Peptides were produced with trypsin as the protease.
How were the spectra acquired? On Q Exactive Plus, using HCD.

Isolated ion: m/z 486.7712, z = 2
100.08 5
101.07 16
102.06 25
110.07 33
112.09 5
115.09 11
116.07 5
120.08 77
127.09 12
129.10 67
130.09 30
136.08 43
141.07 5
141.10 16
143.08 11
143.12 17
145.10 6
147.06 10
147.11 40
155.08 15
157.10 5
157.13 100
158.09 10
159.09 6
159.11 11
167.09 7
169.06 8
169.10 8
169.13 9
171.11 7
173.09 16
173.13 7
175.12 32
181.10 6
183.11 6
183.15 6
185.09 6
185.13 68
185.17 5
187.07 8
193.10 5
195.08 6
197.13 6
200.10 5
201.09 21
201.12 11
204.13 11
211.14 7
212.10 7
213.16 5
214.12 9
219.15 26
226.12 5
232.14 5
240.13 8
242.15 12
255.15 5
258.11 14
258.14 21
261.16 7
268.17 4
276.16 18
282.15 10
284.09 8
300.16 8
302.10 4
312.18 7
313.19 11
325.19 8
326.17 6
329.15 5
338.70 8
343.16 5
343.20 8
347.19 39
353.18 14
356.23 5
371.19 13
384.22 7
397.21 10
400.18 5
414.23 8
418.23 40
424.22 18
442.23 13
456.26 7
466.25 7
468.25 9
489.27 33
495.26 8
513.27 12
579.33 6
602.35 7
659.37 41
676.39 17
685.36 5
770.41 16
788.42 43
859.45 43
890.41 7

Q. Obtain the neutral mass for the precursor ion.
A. M = (m/z − 1.00728) × 2 = 971.528 Da.

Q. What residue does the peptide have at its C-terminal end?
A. K (lysine).

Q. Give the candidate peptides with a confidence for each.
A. IAEGLAAAEK, firm, 99%

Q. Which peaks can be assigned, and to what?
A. 102.06 (Imm-E); 129.10 (y1-H2O); 130.09 (y1-NH3); 147.11 (y1); 157.13 (a2); 185.13 (b2); 214.12 (internal-AAA); 242.15 (internal-GLA); 258.11 (internal-AEG); 258.14 (y2-H2O); 276.16 (y2); 282.15 (internal-EGL-H2O); 300.16 (internal-EGL); 313.19 (internal-GLAA); 343.16 (internal-AAAE); 343.20 (a4); 347.19 (y3); 353.18 (b4-H2O); 371.19 (b4); 418.23 (y4); 489.27 (y5); 602.35 (y6); 659.37 (y7); 770.41 (y8-H2O); 788.42 (y8); 859.45 (y9)

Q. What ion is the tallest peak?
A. It is a2 at m/z 157.13: the first 2 residues (IA), charge 1+, minus CO.